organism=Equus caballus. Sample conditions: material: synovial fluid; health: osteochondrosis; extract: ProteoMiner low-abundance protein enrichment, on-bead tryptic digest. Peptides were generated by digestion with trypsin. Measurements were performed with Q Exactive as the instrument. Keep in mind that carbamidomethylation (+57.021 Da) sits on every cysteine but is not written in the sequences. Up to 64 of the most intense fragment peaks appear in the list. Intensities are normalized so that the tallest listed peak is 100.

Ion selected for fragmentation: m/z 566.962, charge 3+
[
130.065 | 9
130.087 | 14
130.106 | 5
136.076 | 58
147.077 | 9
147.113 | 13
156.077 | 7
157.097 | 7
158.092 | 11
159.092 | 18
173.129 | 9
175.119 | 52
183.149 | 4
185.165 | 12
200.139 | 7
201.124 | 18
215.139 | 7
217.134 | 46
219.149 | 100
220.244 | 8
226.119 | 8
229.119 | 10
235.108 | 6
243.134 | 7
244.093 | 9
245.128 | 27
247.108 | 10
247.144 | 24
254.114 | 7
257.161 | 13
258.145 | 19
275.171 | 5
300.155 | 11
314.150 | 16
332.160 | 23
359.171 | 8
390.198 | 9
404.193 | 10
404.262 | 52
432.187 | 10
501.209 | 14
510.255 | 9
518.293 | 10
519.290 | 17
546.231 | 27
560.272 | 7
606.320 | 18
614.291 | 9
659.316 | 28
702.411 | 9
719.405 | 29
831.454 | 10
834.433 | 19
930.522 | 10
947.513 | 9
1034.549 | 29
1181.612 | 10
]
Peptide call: FVSSPFSLDLSN(+0.98)TKR
Match probability: 99%
Also possible: none
Modified residues: deamidation on N12 | Formula: C76H119N19O25 | Calculated monoisotopic mass: 1697.8625 Da | Share of listed intensity explained: 43% | Backbone bonds with an ion: 10 of 14 | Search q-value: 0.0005 | Source protein: C4a anaphylatoxin (LOC100059239, A0A9L0R7H5) | Protein's organism: Equus caballus
Fragment assignments: y1-17 at 158.092 | y1 at 175.119 | a2 at 219.149 | b2 at 247.144 | int SPF-18 at 314.150 | int SPF at 332.160 | y3 at 404.262 | y4 at 519.290 | int PFSLD at 560.272 | y5 at 606.320 | y6 at 719.405 | y7 at 834.433 | y8 at 947.513 | y9 at 1034.549 | y10 at 1181.612